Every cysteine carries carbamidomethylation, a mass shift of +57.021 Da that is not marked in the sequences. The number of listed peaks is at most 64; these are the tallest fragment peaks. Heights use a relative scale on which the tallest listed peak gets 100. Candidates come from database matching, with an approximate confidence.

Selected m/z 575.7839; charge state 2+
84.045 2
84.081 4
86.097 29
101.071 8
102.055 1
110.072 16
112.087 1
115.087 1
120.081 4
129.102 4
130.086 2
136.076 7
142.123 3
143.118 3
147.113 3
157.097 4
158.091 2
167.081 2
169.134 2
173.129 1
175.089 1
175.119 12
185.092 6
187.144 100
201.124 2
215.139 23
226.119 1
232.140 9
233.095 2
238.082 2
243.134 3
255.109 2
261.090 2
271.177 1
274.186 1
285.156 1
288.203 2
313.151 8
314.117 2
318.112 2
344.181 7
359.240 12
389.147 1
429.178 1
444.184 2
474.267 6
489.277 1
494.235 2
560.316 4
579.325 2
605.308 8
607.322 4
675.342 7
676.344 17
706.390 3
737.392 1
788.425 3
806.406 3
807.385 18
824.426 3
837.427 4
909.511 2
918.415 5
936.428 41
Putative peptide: TIEMAMDALR 0.99
Elemental formula: C47H83N13O16S2
Calculated monoisotopic mass: 1149.5522 Da
Precursor mass error: +0.9 ppm
Share of listed intensity explained: 68%
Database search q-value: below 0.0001
Taxon: Myxococcus xanthus
Measured neutral mass: 1149.553 Da
Residues whose order the peaks leave open: T1-I2
What each peak is:
mz,ion
175.119,y1 +R
288.203,y2 +L
359.240,y3 +A
474.267,y4 +D
605.308,y5 +M
676.344,y6 +A
807.385,y7 +M
936.428,y8 +E
215.139,b2 +TI
344.181,b3 +E
158.091,y1-NH3
271.177,y2-NH3
918.415,y8-H2O
187.144,a2
233.095,int. EM-CO
243.134,int. IE
261.090,int. EM
318.112,int. AMD
389.147,int. AMDA
84.045,imm E-H2O
86.097,imm L/I
102.055,imm E
112.087,imm R-NH3

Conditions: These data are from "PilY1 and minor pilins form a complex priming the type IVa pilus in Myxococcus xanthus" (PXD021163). Species: Myxococcus xanthus DK 1622. Cells lysed in 2% SLS at 95 °C, reduced (TCEP), alkylated (iodoacetamide), acetone precipitated, trypsin digested, C18 desalted; nanoLC C18 120 min gradient on Q Exactive Plus, data-dependent MS/MS, label-free quantification (iBAQ). Sample conditions: strain: DK1622 derivative. Digestion was done with trypsin.